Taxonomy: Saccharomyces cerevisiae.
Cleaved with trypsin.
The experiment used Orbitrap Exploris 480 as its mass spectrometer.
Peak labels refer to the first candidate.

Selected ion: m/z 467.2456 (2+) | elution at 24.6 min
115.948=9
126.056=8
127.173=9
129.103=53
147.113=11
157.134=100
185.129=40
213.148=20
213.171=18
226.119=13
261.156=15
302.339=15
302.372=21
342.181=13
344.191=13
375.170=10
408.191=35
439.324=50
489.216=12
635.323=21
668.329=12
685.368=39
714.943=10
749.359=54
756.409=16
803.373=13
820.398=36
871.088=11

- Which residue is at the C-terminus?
  K, that is, lysine.

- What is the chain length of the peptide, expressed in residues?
  Residues: 8.

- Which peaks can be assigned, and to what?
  [(147.113, "y1 +K"), (261.156, "y2 +N"), (408.191, "y3 +M[+15.9949]"), (635.323, "y5 +NI"), (749.359, "y6 +N"), (820.398, "y7 +A"), (185.129, "b2 +LA"), (129.103, "y1-H2O"), (344.191, "y3-CH4SO"), (685.368, "y6-CH4SO"), (803.373, "y7-NH3"), (157.134, "a2"), (375.170, "internal NIM[+15.9949]"), (489.216, "internal NNIM[+15.9949]")]

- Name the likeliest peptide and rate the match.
  LANNIM[+15.9949]NK
Certainty: 99%